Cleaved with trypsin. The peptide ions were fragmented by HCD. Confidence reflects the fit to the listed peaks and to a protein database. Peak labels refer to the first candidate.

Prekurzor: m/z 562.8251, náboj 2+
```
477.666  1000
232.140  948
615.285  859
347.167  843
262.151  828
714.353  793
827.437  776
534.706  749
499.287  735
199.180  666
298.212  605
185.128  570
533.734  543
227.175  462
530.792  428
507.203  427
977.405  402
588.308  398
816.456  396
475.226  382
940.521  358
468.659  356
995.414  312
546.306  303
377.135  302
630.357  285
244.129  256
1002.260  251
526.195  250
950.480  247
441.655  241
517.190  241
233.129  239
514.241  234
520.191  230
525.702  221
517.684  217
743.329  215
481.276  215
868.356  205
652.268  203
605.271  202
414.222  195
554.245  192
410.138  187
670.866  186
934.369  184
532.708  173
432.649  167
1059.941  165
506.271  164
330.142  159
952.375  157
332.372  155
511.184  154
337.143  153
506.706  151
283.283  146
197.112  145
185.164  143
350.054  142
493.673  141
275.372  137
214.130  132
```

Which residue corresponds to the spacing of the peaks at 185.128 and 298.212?
The gap is 113.084, which matches leucine or isoleucine (L/I), residue mass 113.084.

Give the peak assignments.
262.151: y2 +SR; 514.241: y4 +HD; 615.285: y5 +T; 714.353: y6 +V; 827.437: y7 +I; 414.222: y7^2+; 940.521: y8 +I; 185.128: b2 +AI; 298.212: b3 +I

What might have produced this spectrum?
- AIIIVTHDSR, probability 0.99